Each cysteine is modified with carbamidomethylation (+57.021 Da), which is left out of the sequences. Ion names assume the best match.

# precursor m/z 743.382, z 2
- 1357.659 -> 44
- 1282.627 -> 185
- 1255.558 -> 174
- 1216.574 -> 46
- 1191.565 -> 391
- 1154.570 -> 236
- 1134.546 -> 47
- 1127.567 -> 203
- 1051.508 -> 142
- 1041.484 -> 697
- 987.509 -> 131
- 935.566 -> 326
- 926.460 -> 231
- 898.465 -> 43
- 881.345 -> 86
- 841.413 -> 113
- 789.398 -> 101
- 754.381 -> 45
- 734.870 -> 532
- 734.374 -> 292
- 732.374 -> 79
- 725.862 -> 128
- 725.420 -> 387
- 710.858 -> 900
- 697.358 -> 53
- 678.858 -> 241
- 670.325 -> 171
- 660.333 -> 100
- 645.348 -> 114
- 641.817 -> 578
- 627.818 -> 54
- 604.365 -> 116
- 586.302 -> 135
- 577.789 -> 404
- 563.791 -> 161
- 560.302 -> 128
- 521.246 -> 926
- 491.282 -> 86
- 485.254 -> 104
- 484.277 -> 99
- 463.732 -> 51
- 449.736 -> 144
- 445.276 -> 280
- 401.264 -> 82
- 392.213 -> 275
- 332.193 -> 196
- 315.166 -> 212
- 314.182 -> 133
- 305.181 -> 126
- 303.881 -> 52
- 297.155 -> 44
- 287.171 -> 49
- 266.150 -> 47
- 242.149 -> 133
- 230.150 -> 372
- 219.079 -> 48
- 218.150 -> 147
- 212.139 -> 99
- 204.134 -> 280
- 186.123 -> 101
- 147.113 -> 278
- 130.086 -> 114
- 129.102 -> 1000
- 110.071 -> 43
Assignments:
- 129.102: y1-H2O
- 521.246: b9^2
- 1041.484: b9
- 641.817: b11^2
- 734.870: p-NH3^2
- 577.789: b10^2
- 734.374: p-H2O^2
- 445.276: y4
- 204.134: y2
- 147.113: y1
- 1154.570: b10
- 926.460: b8
- 315.166: y3-NH3
- 332.193: y3
- 1282.627: b11
- 670.325: b12^2
- 314.182: y3-H2O
- 242.149: int. LQ
- 560.302: y5
- 645.348: b5
- 130.086: y1-NH3
- 841.413: y8
- 186.123: y2-H2O
- 789.398: b7
- 732.374: b6
- 697.358: y6
- 463.732: b8^2
- 1216.574: y11
- 754.381: y7
- 110.071: Imm-H
- 898.465: a8
Candidates:
1. LRNW(+3.99)ASGHDLQGK: 85%
Intensity explained: 58%
Backbone bonds with an ion: 9 of 12
Taxon: Homo sapiens
Precursor neutral mass: 1484.749 Da

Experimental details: Organism of origin: Homo sapiens. Tissue homogenized, TCA precipitated, reduced/alkylated, Lys-C/trypsin in-solution digest, C18 SepPak desalting, high-pH reversed-phase prefractionation into 12 fractions; nano-LC C18 1 h gradient, Q Exactive HF, positive ESI, data-dependent Top12 HCD. Recorded for this sample: material: right atrium biopsy; clinical group: mitral valve regurgitation; fraction: 7. Proteolysis was carried out with trypsin. Dissociation method: HCD.